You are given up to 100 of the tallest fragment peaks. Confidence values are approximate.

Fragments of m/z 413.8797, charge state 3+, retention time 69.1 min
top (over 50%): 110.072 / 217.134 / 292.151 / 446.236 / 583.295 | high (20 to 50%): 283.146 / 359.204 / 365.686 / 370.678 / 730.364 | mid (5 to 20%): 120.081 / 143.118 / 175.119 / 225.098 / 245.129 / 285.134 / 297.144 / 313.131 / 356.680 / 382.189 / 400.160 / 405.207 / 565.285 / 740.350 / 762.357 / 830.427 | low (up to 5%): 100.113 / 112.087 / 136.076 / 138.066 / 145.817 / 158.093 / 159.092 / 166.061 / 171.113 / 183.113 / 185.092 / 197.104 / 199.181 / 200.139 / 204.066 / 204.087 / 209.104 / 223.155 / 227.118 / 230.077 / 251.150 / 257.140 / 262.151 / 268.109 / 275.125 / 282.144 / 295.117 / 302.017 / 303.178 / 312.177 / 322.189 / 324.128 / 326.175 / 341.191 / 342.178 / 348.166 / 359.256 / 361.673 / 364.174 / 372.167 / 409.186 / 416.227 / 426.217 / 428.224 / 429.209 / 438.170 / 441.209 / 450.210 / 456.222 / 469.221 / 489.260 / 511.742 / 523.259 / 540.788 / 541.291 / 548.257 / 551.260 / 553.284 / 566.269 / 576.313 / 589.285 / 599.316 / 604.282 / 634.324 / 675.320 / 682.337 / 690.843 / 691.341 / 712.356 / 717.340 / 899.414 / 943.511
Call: LNLHSADWQR
Confidence in the match: 90%
Mods: none | Elemental formula: C54H82N18O16 | Calculated mass: 1238.6156 Da | Precursor mass error: +1.3 ppm | Intensity explained: 14% | From protein: Dystrophin (DMD, P11532) | Location: 2918-2927 | Species: Homo sapiens | Order not fixed by the main ion series: L1-L3
Peaks accounted for: y1 (175.119); y2 (303.178); y3 (489.260); y3++ (245.129); y4 (604.282); y5 (675.320); y6 (762.357); y7 (899.414); y7++ (450.210); b8++ (469.221); y1-NH3 (158.093); y7-H2O++ (441.209); a2 (200.139); imm H (110.072); imm R-NH3 (112.087); imm W (159.092)
Further peaks fit a co-eluting peptide: VAVNDAHLLQYNHR [z=4] - b2 (171.113); y2 (312.177); y4 (589.285); y5 (717.340); y6 (830.427); y7 (943.511)

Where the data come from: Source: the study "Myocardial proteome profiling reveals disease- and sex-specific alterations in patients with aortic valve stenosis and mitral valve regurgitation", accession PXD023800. The analysed material came from Homo sapiens. Experimental condition: run type: pooled QC; method: Q Exactive HF-X, label-free data-dependent acquisition, unfractionated. Cleaved with trypsin. Fragmentation | HCD.